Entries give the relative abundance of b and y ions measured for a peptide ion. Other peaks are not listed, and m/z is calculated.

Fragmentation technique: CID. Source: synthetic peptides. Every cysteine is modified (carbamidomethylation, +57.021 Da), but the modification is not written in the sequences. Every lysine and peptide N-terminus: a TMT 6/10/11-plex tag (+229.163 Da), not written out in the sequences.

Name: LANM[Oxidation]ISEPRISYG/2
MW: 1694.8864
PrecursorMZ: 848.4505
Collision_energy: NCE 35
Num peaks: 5
692.373 999 y6
788.454 133 b5
810.935 133 b12²⁺
821.415 133 y7
1004.528 466 b7

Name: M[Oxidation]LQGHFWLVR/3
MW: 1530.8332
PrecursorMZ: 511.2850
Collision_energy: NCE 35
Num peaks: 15
175.119 10 y1
360.713 70 y5²⁺
377.206 10 b1
387.271 30 y3
406.718 90 b5²⁺
429.243 30 y6²⁺
457.753 10 y7²⁺
480.252 30 b6²⁺
490.290 999 b2
573.351 130 y4
618.348 20 b3
629.834 30 b8²⁺
675.370 30 b4
679.368 20 b9²⁺
720.419 120 y5

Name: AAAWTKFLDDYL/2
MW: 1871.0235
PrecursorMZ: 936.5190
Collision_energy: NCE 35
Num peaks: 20
301.207 20 b1
372.244 30 b2
443.282 60 b3
544.337 60 b6²⁺
571.818 40 y7²⁺
617.871 60 b7²⁺
629.361 50 b4
674.413 100 b8²⁺
730.409 30 b5
731.927 430 b9²⁺
785.372 10 y6
789.440 999 b10²⁺
870.972 140 b11²⁺
1087.666 20 b6
1142.630 40 y7
1234.735 10 b7
1243.677 60 y8
1429.756 30 y9
1500.794 20 y10
1571.831 30 y11

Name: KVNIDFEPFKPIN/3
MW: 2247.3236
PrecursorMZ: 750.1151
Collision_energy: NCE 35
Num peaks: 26
294.218 10 b1²⁺
343.198 70 y3
400.773 50 b3²⁺
457.315 60 b4²⁺
472.792 70 y6²⁺
514.829 999 b5²⁺
587.428 10 b1
588.363 140 b6²⁺
652.884 589 b7²⁺
668.361 40 y9²⁺
686.497 10 b2
700.456 60 y4
701.411 70 b8²⁺
774.945 30 b9²⁺
800.539 20 b3
847.524 20 y5
913.624 10 b4
944.577 330 y6
953.574 200 b10²⁺
1002.100 30 b11²⁺
1028.651 60 b5
1073.619 30 y7
1175.719 30 b6
1220.688 100 y8
1304.761 100 b7
1335.715 10 y9

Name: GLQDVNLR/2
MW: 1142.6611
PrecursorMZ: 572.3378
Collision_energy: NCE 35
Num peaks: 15
175.119 40 y1
287.192 40 b1
288.203 30 y2
372.704 40 y6²⁺
400.276 70 b2
402.246 20 y3
501.314 999 y4
528.334 100 b3
616.341 30 y5
643.361 989 b4
742.430 110 b5
744.400 50 y6
856.473 160 b6
857.484 100 y7
969.557 90 b7

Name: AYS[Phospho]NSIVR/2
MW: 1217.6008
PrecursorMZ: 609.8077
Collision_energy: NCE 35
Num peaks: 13
175.119 60 y1
274.187 240 y2
301.207 100 b1
387.271 210 y3
464.271 160 b2
474.303 190 y4
588.346 999 y5
745.312 30 b4
755.345 50 y6
832.344 70 b5
918.408 70 y7
945.428 40 b6
1044.496 320 b7